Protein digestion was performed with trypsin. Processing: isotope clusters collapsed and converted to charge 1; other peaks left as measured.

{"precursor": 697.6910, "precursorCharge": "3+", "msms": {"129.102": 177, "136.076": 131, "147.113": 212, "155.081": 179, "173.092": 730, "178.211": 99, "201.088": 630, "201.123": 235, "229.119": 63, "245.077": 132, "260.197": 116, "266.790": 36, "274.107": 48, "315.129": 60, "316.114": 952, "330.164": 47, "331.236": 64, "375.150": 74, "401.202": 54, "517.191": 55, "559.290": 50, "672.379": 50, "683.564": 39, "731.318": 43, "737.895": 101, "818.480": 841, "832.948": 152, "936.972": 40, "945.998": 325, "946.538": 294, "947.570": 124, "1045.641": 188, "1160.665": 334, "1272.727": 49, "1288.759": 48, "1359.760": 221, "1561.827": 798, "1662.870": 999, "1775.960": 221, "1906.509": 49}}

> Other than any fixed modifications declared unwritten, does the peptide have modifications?
None.

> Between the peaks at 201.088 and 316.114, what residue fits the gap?
For a gap of 115.026, the match is aspartate (D), with residue mass 115.027.

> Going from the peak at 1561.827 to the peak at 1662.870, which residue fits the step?
With a residue mass of 101.048, threonine (T) matches the gap of 101.043.

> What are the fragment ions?
147.11 y1; 260.20 y2; 331.24 y3; 818.48 y7; 1045.64 y9; 1160.67 y10; 1359.76 y12; 737.90 y13^2; 1561.83 y14; 1662.87 y15; 1775.96 y16; 946.00 y17^2; 201.09 b2; 316.11 b3; 129.10 y1-H2O; 173.09 a2; 201.12 internal-DL-CO; 229.12 internal-DL; 245.08 internal-ED; 315.13 internal-DAQ; 330.16 internal-DLT; 375.15 internal-TSDA; 559.29 internal-PNIYA; 136.08 immonium Y

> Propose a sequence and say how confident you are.
AEDLTSDAQDVKPNIYALK (0.99)

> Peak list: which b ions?
b2 and b3.